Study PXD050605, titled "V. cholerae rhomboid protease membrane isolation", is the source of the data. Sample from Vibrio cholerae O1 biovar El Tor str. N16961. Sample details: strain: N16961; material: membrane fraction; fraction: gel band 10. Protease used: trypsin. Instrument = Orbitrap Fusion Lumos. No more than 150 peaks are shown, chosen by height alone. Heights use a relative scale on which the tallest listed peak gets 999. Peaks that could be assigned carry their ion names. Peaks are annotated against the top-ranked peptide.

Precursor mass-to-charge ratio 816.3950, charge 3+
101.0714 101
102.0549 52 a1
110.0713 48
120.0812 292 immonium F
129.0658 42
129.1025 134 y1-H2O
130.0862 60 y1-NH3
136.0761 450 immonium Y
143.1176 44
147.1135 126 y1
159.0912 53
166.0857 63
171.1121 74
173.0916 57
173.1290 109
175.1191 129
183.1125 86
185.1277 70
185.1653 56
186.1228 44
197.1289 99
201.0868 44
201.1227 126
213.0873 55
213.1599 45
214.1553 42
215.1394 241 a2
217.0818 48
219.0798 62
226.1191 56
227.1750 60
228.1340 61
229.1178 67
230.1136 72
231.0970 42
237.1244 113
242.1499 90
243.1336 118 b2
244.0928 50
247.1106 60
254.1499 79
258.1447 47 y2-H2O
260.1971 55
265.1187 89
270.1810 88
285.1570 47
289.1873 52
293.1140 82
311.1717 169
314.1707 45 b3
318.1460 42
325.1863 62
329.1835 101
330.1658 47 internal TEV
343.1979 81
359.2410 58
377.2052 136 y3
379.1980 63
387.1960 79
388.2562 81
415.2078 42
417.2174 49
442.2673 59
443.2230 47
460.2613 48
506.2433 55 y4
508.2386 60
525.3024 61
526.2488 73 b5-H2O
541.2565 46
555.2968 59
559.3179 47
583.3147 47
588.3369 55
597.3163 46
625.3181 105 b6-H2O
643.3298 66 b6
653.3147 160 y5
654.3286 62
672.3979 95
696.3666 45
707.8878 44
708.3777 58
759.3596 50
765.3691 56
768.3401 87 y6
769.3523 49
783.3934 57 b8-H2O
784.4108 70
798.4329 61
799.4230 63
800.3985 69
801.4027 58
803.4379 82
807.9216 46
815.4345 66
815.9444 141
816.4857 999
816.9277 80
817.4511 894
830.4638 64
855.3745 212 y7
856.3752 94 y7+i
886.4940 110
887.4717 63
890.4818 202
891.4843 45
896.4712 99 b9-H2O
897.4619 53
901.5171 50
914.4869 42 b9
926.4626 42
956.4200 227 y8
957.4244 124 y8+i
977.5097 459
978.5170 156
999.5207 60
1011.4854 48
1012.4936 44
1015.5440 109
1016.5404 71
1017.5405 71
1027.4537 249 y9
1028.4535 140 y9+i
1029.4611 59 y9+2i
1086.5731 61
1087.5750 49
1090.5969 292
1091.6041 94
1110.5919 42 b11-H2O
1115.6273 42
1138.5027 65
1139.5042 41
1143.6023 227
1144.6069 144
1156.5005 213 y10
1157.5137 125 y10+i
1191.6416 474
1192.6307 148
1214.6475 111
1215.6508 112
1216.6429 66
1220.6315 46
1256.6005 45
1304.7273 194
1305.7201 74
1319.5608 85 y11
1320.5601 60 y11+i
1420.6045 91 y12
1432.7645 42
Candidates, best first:
  ELATEVASLLTYEATSDFETEK: very strong, 99%
Calculated mass: 2446.1639 Da; Error: -0.3 ppm; Intensity explained: 27%; Bonds covered: 15 of 21; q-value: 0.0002; Source protein: Uracil phosphoribosyltransferase (upp, Q9KPY7); Residues: 30-51; Protein's organism: Vibrio cholerae; Precursor neutral mass: 2446.163 Da